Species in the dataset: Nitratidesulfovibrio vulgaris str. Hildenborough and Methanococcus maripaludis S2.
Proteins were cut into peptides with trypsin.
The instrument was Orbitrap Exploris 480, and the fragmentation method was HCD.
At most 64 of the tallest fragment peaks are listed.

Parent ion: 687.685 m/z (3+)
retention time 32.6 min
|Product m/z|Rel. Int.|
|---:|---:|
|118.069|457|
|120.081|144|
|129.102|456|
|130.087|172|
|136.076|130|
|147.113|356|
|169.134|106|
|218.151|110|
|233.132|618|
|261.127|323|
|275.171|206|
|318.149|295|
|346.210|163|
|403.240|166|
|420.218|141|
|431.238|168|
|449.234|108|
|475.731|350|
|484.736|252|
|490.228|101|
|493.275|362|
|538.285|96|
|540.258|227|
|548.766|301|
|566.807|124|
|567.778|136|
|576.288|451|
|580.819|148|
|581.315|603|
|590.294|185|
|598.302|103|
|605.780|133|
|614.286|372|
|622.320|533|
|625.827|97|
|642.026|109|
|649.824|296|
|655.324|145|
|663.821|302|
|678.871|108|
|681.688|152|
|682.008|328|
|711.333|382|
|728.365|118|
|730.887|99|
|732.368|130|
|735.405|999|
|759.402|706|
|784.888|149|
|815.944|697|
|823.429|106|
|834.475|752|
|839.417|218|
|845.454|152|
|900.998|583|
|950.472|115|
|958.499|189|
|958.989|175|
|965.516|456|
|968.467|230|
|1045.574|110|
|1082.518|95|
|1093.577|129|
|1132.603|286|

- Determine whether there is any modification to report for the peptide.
  No, there is none to report.

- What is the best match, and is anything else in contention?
  MFRFDKEQMIIEFAGAK 99%

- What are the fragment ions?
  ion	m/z
y7	735.405
y6	622.320
y1-H2O	129.102
y16^2	965.516
y5	493.275
y1	147.113
parent-NH3^3	682.008
b10^2	663.821
y3	275.171
y1-NH3	130.087
y4	346.210
parent-H2O^3	681.688
b12^2	784.888
F immonium	120.081
y2	218.151
b8	1082.518

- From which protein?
  Tetrahydromethanopterin S-methyltransferase subunit H (HNP90_000397, A0A7J9PFR9, Methanococcus maripaludis), residues 1 to 17.